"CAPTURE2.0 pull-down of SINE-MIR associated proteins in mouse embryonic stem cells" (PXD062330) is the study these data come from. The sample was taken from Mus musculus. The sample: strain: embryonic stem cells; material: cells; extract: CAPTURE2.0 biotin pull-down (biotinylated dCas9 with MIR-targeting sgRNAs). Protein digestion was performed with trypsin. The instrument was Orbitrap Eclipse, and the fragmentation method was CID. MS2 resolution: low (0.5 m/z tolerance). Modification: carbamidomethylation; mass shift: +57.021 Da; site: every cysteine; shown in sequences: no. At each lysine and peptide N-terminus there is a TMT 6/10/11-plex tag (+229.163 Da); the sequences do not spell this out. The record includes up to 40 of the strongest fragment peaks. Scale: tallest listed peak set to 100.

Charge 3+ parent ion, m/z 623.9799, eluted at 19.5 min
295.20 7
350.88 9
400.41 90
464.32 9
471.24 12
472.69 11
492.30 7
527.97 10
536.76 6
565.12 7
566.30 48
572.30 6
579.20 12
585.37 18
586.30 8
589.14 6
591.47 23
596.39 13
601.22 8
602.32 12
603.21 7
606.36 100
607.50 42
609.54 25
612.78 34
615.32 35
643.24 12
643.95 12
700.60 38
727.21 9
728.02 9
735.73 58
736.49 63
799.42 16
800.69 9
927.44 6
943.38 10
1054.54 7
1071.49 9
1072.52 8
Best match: VDQQVQDNENAPQR
Match probability: 99%
PTMs: only the fixed ones
Theoretical neutral mass: 1868.9180 Da
Cleavages seen: 8 of 13
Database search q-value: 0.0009
Taxon: Mus musculus
Measured neutral mass: 1868.918 Da
Residues whose order the peaks leave open: V1-Q3, D7-N8, P12-R14
Annotation: [(350.88, "b4++"), (400.41, "y3 or b5++"), (471.24, "y4"), (472.69, "y8++"), (572.30, "b3"), (579.20, "b8++"), (585.37, "y5"), (643.24, "b9++"), (700.60, "b10++"), (735.73, "b11++"), (799.42, "b5"), (927.44, "b6"), (943.38, "y8"), (1054.54, "y9-NH3"), (1071.49, "y9"), (1072.52, "y9 isotope")]